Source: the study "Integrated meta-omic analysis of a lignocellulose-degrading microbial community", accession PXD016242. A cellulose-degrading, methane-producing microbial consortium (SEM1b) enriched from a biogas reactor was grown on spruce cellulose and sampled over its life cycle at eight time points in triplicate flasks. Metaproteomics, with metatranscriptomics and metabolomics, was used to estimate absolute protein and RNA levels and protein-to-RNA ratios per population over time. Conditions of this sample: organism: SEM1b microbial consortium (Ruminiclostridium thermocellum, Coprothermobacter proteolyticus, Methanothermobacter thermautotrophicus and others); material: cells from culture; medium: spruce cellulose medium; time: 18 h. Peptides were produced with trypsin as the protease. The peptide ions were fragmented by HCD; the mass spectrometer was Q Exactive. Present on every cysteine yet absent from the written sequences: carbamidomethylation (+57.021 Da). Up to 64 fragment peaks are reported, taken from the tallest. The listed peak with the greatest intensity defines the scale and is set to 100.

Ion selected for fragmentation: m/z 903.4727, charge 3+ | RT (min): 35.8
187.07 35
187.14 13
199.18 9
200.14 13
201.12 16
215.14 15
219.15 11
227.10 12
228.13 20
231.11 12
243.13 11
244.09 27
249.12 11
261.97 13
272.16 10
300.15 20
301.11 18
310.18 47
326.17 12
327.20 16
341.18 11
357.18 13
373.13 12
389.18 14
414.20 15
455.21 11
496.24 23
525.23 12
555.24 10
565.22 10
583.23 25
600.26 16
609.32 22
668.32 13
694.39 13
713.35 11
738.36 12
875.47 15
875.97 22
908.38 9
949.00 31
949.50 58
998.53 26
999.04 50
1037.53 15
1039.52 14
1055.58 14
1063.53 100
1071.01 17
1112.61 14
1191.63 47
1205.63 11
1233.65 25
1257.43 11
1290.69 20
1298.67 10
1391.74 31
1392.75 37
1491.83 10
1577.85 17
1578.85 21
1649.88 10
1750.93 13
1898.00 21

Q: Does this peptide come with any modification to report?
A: No, there is none to report.

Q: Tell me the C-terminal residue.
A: That is lysine (K).

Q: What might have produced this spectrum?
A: IGEGENLVFTASVTVKPEVELGEYK, probability 0.98

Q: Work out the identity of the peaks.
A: 310.18 -> y2, 496.24 -> y4, 609.32 -> y5, 738.36 -> y6, 1063.53 -> y9, 1191.63 -> y10, 1290.69 -> y11, 1391.74 -> y12, 1577.85 -> y14, 875.47 -> y16(2+), 949.00 -> y17(2+), 998.53 -> y18(2+), 300.15 -> b3, 357.18 -> b4, 600.26 -> b6, 713.35 -> b7, 583.23 -> b6-17, 272.16 -> a3, 244.09 -> int(GEG), 301.11 -> int(GEN), 326.17 -> int(PEV), 327.20 -> int(NLV), 373.13 -> int(GEGE), 414.20 -> int(GENL), 455.21 -> int(PEVE), 875.97 -> y16(2+) 13C, 949.50 -> y17(2+) 13C, 999.04 -> y18(2+) 13C, 1392.75 -> y12 13C, 1578.85 -> y14 13C